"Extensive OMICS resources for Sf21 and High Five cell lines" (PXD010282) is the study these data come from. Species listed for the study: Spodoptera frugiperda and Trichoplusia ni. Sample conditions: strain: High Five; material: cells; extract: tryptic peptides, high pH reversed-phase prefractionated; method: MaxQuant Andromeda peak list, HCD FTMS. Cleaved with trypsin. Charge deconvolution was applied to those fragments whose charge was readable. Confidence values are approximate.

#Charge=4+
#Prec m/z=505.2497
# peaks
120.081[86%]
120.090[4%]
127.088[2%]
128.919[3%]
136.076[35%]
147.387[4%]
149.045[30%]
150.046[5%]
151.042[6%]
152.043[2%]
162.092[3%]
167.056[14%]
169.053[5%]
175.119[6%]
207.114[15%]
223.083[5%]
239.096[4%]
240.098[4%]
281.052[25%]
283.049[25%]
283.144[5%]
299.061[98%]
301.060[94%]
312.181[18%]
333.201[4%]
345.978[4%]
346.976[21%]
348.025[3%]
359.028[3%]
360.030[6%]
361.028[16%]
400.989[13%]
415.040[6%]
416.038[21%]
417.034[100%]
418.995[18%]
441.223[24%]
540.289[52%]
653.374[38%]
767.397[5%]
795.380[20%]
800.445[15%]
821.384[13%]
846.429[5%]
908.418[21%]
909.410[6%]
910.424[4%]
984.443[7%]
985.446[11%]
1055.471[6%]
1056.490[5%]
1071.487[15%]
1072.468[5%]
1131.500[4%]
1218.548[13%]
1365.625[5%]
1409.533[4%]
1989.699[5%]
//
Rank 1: FSSYDRDLAYFLVEHR (near certain, 99%)
Chemical formula: C93H132N24O27 | Bonds covered: 9 of 15 | Residues whose order the peaks leave open: F1-Y4, D5-L8
What each peak is: 175.119 (y1) | 312.181 (y2) | 441.223 (y3) | 540.289 (y4) | 653.374 (y5) | 800.445 (y6) | 767.397 (y12^2) | 984.443 (b8) | 1055.471 (b9) | 1218.548 (b10) | 1365.625 (b11) | 207.114 (a2) | 120.081 (F immonium) | 136.076 (Y immonium)